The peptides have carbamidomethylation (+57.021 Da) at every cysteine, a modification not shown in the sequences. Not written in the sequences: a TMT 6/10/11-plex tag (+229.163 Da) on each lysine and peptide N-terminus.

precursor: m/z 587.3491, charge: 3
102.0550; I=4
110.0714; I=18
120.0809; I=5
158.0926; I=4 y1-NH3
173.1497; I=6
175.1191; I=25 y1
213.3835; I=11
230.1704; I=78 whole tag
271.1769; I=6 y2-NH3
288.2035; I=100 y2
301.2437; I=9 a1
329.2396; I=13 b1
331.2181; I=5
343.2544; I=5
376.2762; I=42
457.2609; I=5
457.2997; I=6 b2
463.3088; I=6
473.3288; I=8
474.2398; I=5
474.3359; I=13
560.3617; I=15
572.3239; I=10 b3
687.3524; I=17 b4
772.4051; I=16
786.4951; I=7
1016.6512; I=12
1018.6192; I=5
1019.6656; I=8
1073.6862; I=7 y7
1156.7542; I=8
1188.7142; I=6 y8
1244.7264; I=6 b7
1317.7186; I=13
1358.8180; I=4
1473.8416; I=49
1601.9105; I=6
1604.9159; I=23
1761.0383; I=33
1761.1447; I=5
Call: VQDDVTKLDLR
Certainty: very high, 99%
PTMs: only the fixed ones
Calculated mass: 1759.0245 Da
Precursor error: +0.5 ppm
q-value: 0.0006
Organism: Homo sapiens
Observed mass: 1759.025 Da
Order taken from the database: V5-K7, L8-D9

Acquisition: The sample was obtained from Homo sapiens. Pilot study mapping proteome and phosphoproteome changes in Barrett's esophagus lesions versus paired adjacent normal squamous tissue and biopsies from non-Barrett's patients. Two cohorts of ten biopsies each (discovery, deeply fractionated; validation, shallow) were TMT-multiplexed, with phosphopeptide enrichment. Recorded for this sample: material: esophageal biopsy; multiplexed: Barrett's esophagus, paired adjacent normal and non-Barrett's control biopsies. The protein sample was treated with trypsin for digestion. Note that the instrument was Q Exactive HF-X. Fragments with a clear isotope pattern were recalculated as singly charged ions.